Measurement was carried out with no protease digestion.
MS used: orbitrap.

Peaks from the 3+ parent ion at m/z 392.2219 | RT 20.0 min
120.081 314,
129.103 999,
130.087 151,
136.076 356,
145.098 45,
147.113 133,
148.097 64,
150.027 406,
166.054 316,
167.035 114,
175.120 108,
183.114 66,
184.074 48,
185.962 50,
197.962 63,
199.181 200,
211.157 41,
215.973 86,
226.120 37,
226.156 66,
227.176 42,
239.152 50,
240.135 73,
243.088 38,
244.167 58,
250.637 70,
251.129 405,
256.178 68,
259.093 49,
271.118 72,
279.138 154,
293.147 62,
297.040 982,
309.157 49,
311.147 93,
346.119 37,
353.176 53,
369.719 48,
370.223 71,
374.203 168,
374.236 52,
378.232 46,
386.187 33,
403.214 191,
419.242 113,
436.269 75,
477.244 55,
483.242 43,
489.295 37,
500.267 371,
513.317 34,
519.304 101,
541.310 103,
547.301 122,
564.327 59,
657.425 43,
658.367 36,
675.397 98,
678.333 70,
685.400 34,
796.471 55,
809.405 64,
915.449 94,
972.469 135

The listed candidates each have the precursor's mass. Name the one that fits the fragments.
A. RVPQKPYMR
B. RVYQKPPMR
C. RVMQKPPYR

Answer B: RVYQKPPMR. How many b and y ions match? 2 for A, 8 for B and 3 for C.

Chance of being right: 99%
Annotation:
- 136.076: imm. Y
- 175.120: y(1)
- 239.152: b(2)-NH3
- 250.637: y(4)++
- 256.178: b(2)
- 386.187: y(3)-NH3
- 403.214: y(3)
- 419.242: b(3)
- 483.242: y(4)-NH3
- 500.267: y(4)
- 519.304: a(4)
- 547.301: b(4)
- 658.367: b(5)-NH3
- 675.397: b(5)